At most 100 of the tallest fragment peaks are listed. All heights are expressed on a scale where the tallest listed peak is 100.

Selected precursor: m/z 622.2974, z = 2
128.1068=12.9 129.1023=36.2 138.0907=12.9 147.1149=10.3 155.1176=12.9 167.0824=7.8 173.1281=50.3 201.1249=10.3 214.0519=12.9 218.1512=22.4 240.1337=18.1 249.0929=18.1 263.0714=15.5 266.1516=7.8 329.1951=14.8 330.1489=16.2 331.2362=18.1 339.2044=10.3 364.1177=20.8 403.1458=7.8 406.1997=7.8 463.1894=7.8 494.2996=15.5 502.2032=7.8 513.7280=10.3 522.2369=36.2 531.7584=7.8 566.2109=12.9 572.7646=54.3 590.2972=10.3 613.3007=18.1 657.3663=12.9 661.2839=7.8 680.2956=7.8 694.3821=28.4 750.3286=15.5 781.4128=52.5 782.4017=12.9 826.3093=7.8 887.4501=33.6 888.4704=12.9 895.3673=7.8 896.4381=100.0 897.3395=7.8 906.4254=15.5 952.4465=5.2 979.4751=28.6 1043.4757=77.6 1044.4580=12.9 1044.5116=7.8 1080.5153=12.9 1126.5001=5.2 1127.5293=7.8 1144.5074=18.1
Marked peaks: {"896.4381": "y8", "1043.4757": "y9", "572.7646": "y10++", "781.4128": "y7", "173.1281": "a2", "129.1023": "y1-H2O", "522.2369": "y9++", "979.4751": "y9-CH4SO", "694.3821": "y6", "218.1512": "y2", "364.1177": "int TM[Oxidation]D", "249.0929": "int TM[Oxidation]", "331.2362": "y3", "613.3007": "p-H2O++", "1144.5074": "y10", "330.1489": "b3-H2O", "263.0714": "int M[Oxidation]D", "494.2996": "y4", "147.1149": "y1", "201.1249": "b2", "513.7280": "y9-NH3++", "590.2972": "p-CH4SO++", "403.1458": "int DSAE", "406.1997": "int EYL", "463.1894": "b4", "895.3673": "b8-H2O", "1126.5001": "y10-H2O"}
Candidates, best first:
1) VTM[Oxidation]DSAEYLAK	0.99
Mods: oxidation on M3
Monoisotopic mass: 1242.5802 Da
Error: +0.0 ppm
Cleavages seen: 9 of 10
Protein: Desiccation protectant protein Lea14 homolog (LOC101489566, A0A1S2YVV2)
Measured neutral mass: 1242.580 Da
Order taken from the database: A6-E7

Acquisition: Source species: Cicer arietinum. Recorded for this sample: material: seed; extract: TiO2 phosphopeptide enrichment. The peptides come from proteins digested with trypsin. The instrument in this experiment was TripleTOF 6600.